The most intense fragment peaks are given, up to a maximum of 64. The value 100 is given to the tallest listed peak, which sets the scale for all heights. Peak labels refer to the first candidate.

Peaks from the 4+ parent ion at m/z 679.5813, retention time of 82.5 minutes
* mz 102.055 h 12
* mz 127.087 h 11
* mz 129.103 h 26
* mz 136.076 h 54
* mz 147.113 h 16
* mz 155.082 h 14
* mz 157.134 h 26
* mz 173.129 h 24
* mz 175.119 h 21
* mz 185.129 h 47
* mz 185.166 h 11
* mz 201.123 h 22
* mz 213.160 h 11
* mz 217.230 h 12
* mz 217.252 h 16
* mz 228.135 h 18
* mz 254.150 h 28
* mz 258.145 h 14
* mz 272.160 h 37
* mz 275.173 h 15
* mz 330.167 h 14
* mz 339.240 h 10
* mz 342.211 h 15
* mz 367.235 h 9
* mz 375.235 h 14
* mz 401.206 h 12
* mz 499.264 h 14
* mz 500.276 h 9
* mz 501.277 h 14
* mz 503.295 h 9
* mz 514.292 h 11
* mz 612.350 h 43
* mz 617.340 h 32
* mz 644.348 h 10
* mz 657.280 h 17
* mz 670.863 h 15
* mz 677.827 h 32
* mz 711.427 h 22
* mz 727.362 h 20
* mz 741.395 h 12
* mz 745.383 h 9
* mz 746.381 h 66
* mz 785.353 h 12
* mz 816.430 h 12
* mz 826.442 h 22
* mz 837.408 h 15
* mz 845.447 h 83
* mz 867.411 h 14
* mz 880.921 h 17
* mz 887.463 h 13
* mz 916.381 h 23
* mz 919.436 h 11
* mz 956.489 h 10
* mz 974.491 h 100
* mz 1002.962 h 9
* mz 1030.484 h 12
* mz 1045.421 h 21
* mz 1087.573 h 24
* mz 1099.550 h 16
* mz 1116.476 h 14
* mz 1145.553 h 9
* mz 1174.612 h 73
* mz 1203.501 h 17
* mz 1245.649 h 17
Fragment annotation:
- 147.113: y1 +K
- 275.173: y2 +Q
- 919.436: y8
- 677.827: y12++
- 727.362: y13++ +V
- 837.408: y15++ +GY
- 880.921: y16++ +S
- 1002.962: y18++ +DE
- 499.264: b5
- 612.350: b6 +L
- 711.427: b7 +V
- 826.442: b8 +D
- 1099.550: b11 +ESG
- 129.103: y1-H2O
- 258.145: y2-NH3
- 1030.484: y9-NH3
- 102.055: imm E
- 136.076: imm Y
ID: AGRVDLVDESGYVSGYKHAGTYDQK, confident
Modifications: none | Share of listed intensity explained: 27% | Bonds covered: 12 of 24 | Source protein: Tubulin polymerization-promoting protein (TPPP, O94811) | Precursor neutral mass: 2714.296 Da

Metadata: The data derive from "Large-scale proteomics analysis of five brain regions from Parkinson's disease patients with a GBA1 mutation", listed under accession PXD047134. organism=Homo sapiens. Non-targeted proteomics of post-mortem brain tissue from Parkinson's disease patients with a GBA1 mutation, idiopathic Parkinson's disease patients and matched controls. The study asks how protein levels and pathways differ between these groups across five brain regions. Sample details: material: brain tissue; clinical group: idiopathic Parkinson's disease. The digesting enzyme was trypsin. MS2 spectra: HCD, acquired on Q Exactive HF.